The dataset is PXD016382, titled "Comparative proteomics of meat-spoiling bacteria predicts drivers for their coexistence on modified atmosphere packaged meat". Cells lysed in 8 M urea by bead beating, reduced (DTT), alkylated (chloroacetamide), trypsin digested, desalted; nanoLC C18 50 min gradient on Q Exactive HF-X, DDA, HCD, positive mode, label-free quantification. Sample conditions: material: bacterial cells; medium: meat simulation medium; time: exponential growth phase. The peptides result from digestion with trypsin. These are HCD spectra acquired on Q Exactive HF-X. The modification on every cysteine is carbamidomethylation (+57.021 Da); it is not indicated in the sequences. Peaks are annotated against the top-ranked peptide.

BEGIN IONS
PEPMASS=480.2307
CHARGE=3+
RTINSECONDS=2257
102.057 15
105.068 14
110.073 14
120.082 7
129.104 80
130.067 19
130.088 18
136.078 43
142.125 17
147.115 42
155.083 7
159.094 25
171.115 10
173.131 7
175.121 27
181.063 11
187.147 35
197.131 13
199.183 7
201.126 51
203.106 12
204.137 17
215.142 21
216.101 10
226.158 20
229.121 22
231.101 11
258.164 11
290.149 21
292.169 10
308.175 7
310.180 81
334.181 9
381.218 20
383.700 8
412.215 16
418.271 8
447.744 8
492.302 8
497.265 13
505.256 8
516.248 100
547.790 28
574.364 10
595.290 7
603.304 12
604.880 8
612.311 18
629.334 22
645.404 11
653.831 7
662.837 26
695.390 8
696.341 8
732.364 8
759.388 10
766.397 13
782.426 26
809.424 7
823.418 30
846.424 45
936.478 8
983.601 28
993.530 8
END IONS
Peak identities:
147.115	y1 +K
204.137	y2 +G
447.744	y8(2+)
505.256	y9(2+) +D
129.104	y1-18
130.088	y1-17
102.057	a1
216.101	a2
120.082	imm F
159.094	imm W
Proposed peptide: ENWDATFKQDGK, 90%
Error: +12.4 ppm; Protein match: Response regulator transcription factor (RAK27_01165, A0AAW9K1J1); Location: 23-34; Observed mass: 1437.670 Da; Order taken from the database: E1-W3, A5-D10
Probably mixed in: ITETGLGHIPEDR/3 at m/z 479.92, with y1 175.121, b2 215.142, y2 290.149, y4 516.248, y5 629.334, y6 766.397, b8 809.424, y7 823.418